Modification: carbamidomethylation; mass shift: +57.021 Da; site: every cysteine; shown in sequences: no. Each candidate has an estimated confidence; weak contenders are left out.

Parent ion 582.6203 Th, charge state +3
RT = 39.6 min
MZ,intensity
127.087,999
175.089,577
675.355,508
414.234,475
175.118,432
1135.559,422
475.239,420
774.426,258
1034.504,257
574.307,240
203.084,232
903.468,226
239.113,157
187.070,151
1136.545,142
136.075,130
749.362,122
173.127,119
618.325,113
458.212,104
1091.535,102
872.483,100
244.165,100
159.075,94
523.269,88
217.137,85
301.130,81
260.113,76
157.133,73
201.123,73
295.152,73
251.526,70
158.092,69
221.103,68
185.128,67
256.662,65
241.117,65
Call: AMLGTHTMEVTVYHR [99%]
Elemental formula: C75H120N22O22S2
Theoretical neutral mass: 1744.8389 Da
Error: +0.1 ppm
Bond coverage: 9 of 14
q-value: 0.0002
Taxon: Homo sapiens
Residues whose order the peaks leave open: A1-M2, L3-H6, Y13-H14
Peak annotations: 175.118 y1, 475.239 y3, 574.307 y4, 675.355 y5, 774.426 y6, 903.468 y7, 1034.504 y8, 1135.559 y9, 203.084 b2, 158.092 y1-NH3, 295.152 y2-NH3, 458.212 y3-NH3, 175.089 a2, 159.075 int. GT, 173.127 int. VT-CO, 201.123 int. VT, 221.103 int. TH-H2O, 239.113 int. TH, 301.130 int. YH, 136.075 Y immonium

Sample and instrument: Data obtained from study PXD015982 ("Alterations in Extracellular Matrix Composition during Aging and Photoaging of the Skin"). Source organism: Homo sapiens. Sample details: material: skin, forearm (sun-exposed). The peptides come from proteins digested with trypsin. The experiment used LTQ Orbitrap Velos as its mass spectrometer.